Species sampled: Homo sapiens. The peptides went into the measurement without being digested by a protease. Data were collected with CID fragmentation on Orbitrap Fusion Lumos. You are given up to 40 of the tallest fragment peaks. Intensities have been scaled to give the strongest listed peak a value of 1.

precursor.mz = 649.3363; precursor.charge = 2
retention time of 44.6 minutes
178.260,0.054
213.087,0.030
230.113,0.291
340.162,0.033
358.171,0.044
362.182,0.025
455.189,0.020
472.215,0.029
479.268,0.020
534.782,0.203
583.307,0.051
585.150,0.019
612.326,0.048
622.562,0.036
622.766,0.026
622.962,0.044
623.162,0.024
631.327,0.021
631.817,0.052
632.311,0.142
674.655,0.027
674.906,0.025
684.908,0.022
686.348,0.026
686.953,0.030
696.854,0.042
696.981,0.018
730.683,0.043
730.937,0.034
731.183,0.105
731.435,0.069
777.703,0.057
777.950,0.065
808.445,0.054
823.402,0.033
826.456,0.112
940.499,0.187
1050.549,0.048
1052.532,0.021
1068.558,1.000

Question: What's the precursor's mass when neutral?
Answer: Computed: 1296.658 Da. Method: (m/z − 1.00728) × 2.

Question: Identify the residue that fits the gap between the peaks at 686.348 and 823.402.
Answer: The match is histidine (H): gap 137.054, residue mass 137.059.

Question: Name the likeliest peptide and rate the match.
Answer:
#1 [-17.0265]-QHLLHTLNQPN, probability 99%

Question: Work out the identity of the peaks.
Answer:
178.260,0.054 ?
213.087,0.030 y2-NH3+
230.113,0.291 y2+
340.162,0.033 y3-H2O+
358.171,0.044 y3+
362.182,0.025 b3+
455.189,0.020 y4-NH3+
472.215,0.029 y4+
479.268,0.020 ?
534.782,0.203 b9++
583.307,0.051 b10++
585.150,0.019 ?
612.326,0.048 b5+
622.562,0.036 ?
622.766,0.026 ?
622.962,0.044 ?
623.162,0.024 ?
631.327,0.021 ?
631.817,0.052 ?
632.311,0.142 ?
674.655,0.027 ?
674.906,0.025 ?
684.908,0.022 ?
686.348,0.026 y6+
686.953,0.030 ?
696.854,0.042 ?
696.981,0.018 ?
730.683,0.043 ?
730.937,0.034 ?
731.183,0.105 ?
731.435,0.069 ?
777.703,0.057 ?
777.950,0.065 ?
808.445,0.054 b7-H2O+
823.402,0.033 y7+
826.456,0.112 b7+
940.499,0.187 b8+
1050.549,0.048 b9-H2O+
1052.532,0.021 ?
1068.558,1.000 b9+

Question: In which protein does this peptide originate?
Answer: Alpha-1-antiproteinase (SERPINA1, P34955, Bos taurus), residues 119 to 129.